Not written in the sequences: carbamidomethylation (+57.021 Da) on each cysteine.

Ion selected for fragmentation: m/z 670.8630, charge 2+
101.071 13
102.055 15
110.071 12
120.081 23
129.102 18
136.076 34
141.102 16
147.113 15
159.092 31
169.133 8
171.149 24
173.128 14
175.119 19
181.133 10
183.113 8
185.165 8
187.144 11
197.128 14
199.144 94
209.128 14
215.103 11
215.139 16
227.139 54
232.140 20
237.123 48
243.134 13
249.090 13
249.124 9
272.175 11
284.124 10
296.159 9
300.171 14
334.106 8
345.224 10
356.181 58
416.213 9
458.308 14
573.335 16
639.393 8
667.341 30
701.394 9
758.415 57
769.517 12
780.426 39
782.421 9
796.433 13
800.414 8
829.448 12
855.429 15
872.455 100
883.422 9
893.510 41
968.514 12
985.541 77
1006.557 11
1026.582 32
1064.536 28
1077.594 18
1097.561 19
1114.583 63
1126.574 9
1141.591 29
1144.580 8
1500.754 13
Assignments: y1 +R (175.119), y2 +G (232.140), y3 +L (345.224), y4 +L (458.308), y5 +D (573.335), y6 +Q (701.394), y7 +G (758.415), y8 +N (872.455), y9 +L (985.541), y10 +E (1114.583), b2 +(ac)-AL (227.139), b3 +E (356.181), b8 (883.422), y8-NH3 (855.429), y9-NH3 (968.514), y10-NH3 (1097.561), b2-H2O (209.128), a2 (199.144), int. LE-CO (215.139), int. LE (243.134), imm Q (101.071), imm E (102.055)
Rank 1: (ac)-ALELNGQDLLGR
Conf.: 0.85
Modified residues: acetylation on the N-terminus | Mass error: +1.4 ppm | Explained intensity: 50% | Bonds covered: 10 of 11 | Neutral mass: 1339.711 Da

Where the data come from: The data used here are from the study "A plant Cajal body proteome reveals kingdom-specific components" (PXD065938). The biological material was derived from Nicotiana benthamiana. Protein cleavage by trypsin. Note that fragments of known charge are reported as if singly charged.